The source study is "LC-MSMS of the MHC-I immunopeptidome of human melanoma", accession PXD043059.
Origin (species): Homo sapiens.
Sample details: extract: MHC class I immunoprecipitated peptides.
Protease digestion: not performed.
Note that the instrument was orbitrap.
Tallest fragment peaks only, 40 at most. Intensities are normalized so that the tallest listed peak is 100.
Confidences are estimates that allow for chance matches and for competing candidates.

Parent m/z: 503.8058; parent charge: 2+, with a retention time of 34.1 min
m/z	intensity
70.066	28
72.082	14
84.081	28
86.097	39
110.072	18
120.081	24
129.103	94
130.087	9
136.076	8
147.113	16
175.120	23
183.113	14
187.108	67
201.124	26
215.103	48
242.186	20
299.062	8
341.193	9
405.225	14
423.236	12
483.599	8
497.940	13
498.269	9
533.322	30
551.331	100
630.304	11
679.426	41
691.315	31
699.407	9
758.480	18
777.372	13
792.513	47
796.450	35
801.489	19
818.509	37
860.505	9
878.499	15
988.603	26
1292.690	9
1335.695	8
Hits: {"DVLKPLGHK": "confident, 99%"}
Elemental formula: C46H79N13O12
Theoretical neutral mass: 1005.5971 Da
Explained intensity: 60%
Protein match: Developmentally-regulated GTP-binding protein 1 (DRG1, Q9Y295)
Species: Homo sapiens
Precursor neutral mass: 1005.597 Da
Residues the ladder does not order: D1-V2, P5-L6, G7-H8
Identified fragments: 147.11 y1; 341.19 y3; 551.33 y5; 679.43 y6; 792.51 y7; 215.10 b2; 860.51 b8; 129.10 y1-H2O; 130.09 y1-NH3; 187.11 a2; 242.19 LK internal; 405.23 PLGH internal; 70.07 imm. P; 72.08 imm. V; 84.08 imm. K-NH3; 86.10 imm. L/I; 110.07 imm. H